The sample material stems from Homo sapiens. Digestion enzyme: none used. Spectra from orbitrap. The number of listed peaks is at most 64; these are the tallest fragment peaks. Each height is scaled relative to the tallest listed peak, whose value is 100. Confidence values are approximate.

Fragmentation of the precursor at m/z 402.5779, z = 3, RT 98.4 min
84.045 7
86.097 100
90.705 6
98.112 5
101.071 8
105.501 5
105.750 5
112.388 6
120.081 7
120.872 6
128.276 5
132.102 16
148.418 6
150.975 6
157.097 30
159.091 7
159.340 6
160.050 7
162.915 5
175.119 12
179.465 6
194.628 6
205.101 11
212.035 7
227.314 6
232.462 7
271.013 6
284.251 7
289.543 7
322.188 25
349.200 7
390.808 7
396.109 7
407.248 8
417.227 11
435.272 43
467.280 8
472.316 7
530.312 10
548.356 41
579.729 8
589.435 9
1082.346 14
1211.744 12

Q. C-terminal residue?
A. R (arginine).

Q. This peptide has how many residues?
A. 9 residues in total.

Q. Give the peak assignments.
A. [(175.119, "y1 +R"), (322.188, "y2 +F"), (435.272, "y3 +L"), (548.356, "y4 +L"), (417.227, "b3 +M[+15.9949]RL"), (530.312, "b4 +L"), (84.045, "imm. Q-NH3"), (86.097, "imm. L/I"), (101.071, "imm. Q"), (120.081, "imm. F")]

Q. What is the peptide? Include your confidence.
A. M[+15.9949]RLLQLLFR, probability 0.99